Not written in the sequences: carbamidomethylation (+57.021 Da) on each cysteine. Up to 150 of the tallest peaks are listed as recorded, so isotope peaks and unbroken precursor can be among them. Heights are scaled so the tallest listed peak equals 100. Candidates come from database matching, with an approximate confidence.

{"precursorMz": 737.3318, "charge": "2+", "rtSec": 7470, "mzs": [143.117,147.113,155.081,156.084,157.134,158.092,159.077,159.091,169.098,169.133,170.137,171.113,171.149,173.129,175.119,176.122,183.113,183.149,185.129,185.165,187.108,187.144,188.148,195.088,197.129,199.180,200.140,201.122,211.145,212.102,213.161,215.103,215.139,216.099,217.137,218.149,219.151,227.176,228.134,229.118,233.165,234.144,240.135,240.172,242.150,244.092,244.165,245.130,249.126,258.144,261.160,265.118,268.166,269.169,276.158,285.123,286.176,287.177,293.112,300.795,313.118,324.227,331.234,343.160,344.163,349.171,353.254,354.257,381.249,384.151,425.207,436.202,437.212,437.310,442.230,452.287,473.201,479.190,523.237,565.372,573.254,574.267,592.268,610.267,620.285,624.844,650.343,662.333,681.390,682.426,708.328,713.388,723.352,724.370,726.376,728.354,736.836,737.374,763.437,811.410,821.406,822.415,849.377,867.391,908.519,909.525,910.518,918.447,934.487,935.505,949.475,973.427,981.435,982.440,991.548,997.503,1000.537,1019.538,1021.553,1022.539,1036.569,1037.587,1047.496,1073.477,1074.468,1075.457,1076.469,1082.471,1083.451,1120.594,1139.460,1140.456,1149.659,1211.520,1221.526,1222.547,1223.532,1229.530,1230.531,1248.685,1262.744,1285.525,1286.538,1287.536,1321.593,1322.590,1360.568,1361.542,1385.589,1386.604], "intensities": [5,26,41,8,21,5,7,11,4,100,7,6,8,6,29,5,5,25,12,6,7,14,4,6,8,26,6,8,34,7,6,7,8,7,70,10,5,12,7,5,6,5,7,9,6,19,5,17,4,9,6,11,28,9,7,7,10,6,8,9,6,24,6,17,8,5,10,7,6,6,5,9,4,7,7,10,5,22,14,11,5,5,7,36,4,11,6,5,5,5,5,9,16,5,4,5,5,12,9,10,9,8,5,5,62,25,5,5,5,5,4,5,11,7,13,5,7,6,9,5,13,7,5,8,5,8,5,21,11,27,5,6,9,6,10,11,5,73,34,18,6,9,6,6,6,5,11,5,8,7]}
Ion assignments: 147.113 y1; 349.171 y3; 436.202 y4; 523.237 y5; 610.267 y6; 723.352 y7; 1082.471 y10; 1229.530 y11; 1360.568 y12; 245.130 b2; 1211.520 y11-H2O; 217.137 a2; 473.201 internal N(-17.03)DFL; 1230.531 y11 isotope
Likeliest peptide: LMFN(-17.03)DFLSSSSDK
ID confidence: likely, 70%
Also possible: none found
Observed mass: 1472.649 Da

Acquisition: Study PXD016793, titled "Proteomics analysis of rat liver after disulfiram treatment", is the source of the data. Biological source: Rattus norvegicus. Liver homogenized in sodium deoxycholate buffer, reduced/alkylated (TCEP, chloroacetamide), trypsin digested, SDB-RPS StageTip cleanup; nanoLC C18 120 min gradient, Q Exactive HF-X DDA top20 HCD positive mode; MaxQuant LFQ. Enzyme: trypsin. Fragmented by HCD.